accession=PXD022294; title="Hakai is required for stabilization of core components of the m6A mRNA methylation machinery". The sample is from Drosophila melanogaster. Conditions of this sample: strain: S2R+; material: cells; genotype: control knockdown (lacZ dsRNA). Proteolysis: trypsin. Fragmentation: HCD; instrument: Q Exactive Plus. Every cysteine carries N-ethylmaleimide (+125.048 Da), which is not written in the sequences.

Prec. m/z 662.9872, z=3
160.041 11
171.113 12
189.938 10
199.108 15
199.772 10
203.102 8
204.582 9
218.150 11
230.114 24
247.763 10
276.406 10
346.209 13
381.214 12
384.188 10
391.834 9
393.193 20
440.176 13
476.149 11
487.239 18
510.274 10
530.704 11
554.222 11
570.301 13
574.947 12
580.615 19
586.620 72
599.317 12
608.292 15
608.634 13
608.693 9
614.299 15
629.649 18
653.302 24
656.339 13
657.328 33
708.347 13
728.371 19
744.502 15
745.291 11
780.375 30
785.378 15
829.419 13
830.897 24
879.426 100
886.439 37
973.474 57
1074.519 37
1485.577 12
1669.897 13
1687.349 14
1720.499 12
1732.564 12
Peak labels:
mz,ion
171.113,int(TP-CO)
199.108,int(TP)
230.114,b3
346.209,y4
487.239,y11++
570.301,y6
586.620,y20+++
657.328,y7
708.347,y16++
728.371,y8
780.375,y18++
829.419,y9
830.897,y19++
879.426,y20++
886.439,y10
973.474,y11
1074.519,y12
Peptide matches: {"GATPTGSGGNITSGTASSHAAGK": "99%"}
Chemical formula: C79H131N27O33 | Precursor mass error: -0.2 ppm | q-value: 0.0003 | Stretches of unproven order: G1-T3, G6-S7, G8-I11, S18-H19, A20-K23